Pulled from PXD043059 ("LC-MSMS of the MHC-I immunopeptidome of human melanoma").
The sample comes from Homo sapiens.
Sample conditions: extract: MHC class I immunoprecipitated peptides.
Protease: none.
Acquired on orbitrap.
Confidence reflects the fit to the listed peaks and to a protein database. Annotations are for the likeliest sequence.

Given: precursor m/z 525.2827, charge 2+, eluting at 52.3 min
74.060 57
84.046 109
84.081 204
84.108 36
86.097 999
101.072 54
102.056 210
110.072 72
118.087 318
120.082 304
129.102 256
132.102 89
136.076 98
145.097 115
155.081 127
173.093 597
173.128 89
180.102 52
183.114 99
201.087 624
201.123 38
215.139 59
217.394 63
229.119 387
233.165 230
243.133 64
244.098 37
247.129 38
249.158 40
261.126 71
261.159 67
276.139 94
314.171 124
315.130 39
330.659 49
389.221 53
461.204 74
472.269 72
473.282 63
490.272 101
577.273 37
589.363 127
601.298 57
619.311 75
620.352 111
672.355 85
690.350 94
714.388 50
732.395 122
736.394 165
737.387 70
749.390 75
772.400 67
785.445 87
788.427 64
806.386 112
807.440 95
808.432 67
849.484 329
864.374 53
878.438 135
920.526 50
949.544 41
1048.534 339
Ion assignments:
mz,ion
118.087,y1+
247.129,y2+
589.363,y5+
736.394,y6+
849.484,y7+
201.087,b2+
314.171,b3+
461.204,b4+
690.350,b6+
229.119,y2-H2O+
173.093,a2+
215.139,internal-TL
243.133,internal-EI
261.126,internal-IM[Oxidation]
276.139,internal-M[Oxidation]K
389.221,internal-IM[Oxidation]K
490.272,internal-IM[Oxidation]KT
74.060,imm. T
84.046,imm. E-H2O
84.081,imm. K-NH3
86.097,imm. L/I
102.056,imm. E
Best hit: AEIM[Oxidation]KTLEV
Certainty: almost certain
Formula: C45H80N10O16S; Intensity explained: 56%; Source protein: RNA-binding protein 26 (RBM26, Q5T8P6); Position in protein: 771-779; Order not shown by the fragments: A1-E2, K5-T6
Probably mixed in: TAEEFANRL (2+), giving y1+ 132.102, y4+ 473.282, y5+ 620.352, y6+ 749.390, y7+ 878.438